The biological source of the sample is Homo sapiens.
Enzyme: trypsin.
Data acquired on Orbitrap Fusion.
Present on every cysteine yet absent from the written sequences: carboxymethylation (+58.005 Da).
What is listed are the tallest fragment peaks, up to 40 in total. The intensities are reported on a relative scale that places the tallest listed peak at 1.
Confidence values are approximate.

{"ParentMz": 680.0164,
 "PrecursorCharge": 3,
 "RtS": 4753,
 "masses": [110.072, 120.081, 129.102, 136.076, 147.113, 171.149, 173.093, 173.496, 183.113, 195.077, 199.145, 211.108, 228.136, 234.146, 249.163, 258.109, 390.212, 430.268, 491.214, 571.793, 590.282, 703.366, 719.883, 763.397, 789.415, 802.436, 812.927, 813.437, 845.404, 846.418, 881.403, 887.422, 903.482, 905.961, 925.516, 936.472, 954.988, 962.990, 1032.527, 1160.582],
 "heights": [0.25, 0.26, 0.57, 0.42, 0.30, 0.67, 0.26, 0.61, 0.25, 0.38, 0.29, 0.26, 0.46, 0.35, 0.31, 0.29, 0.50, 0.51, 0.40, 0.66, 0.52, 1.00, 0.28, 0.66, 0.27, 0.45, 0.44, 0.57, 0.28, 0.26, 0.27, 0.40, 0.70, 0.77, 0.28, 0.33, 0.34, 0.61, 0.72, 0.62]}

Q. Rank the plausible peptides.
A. INGEVSSISSKFETEPVSK (confidence 0.99)

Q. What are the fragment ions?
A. F immonium = 120.081, y1-H2O = 129.102, y1 = 147.113, b2-NH3 = 211.108, b2 = 228.136, y2 = 234.146, y4 = 430.268, y13++ = 719.883, y14++ = 763.397, y7 = 789.415, y15++ = 812.927, y17++ = 905.961, y8 = 936.472, y18++ = 962.990

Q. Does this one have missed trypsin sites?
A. Missed sites: 1, after K11.